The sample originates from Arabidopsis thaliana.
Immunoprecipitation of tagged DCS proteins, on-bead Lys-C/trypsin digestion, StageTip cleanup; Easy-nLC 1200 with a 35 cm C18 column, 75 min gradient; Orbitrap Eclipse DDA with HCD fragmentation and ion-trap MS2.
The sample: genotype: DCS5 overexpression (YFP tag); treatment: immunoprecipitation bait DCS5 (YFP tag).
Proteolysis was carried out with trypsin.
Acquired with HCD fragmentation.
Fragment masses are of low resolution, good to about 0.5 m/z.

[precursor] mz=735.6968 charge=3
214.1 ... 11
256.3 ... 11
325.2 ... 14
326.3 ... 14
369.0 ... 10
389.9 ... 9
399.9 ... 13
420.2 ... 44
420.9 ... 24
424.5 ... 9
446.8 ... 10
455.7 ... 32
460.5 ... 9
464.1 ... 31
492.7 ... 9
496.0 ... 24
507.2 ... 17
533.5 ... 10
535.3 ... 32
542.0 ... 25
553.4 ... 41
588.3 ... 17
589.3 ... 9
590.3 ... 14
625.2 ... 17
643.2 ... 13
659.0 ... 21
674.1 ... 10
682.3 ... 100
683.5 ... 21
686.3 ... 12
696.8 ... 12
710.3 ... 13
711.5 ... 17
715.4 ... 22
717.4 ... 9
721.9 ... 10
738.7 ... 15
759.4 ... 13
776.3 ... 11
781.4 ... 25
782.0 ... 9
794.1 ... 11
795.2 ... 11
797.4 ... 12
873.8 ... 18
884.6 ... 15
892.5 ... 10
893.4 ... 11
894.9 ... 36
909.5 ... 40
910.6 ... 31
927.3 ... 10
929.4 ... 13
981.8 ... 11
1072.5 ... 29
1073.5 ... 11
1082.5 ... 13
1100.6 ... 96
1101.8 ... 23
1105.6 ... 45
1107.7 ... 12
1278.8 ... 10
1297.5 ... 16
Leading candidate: RVPELDSSSEPVQVFDGSTR [99%]
PTMs: none; Error: -1.1 ppm; Share of listed intensity explained: 48%; Cleavage: one end was not made by the enzyme
Assigned peaks: 420.2 = y4, 535.3 = y5, 682.3 = y6, 781.4 = y7, 909.5 = y8, 455.7 = y8²⁺, 1105.6 = y10, 553.4 = y10²⁺, 927.3 = y17²⁺, 256.3 = b2, 710.3 = b6, 797.4 = b7, 1100.6 = b10, 893.4 = b16²⁺, 892.5 = y8-NH3, 1082.5 = b10-H2O, 542.0 = b10-H2O²⁺, 325.2 = a3, 884.6 = b8 or b16-H2O²⁺, 1101.8 = b10 isotope